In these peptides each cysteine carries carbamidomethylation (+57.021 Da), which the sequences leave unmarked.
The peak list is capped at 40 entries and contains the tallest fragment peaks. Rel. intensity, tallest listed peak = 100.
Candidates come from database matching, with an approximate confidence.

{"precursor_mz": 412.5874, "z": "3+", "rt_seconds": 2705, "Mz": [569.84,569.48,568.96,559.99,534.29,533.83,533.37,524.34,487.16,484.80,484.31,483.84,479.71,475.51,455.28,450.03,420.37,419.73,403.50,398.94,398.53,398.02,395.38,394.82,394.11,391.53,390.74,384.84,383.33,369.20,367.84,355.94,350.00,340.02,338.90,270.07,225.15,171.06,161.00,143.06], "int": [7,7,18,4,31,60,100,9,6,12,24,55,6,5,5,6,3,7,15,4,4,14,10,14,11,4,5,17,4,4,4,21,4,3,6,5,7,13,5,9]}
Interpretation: (pyro)-QLLGVLVVQQR
Est. probability: 85%
Lower-ranked matches: none found
Molecular formula: C56H98N16O15
Calculated monoisotopic mass: 1234.7398 Da
Error: +0.5 ppm
Backbone bonds with an ion: 4 of 10
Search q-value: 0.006
Protein's organism: Escherichia coli
Measured neutral mass: 1234.740 Da
Assignments: b8²⁺ 403.50, b4 395.38, b2 225.15, y8²⁺ 450.03

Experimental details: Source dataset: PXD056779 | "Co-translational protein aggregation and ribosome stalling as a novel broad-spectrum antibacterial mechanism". Taxon: Escherichia coli. The sample: material: cells. Proteins were proteolysed with trypsin. Measured on LTQ Orbitrap Elite. Fragments were measured at unit resolution, so match them within 0.5 m/z.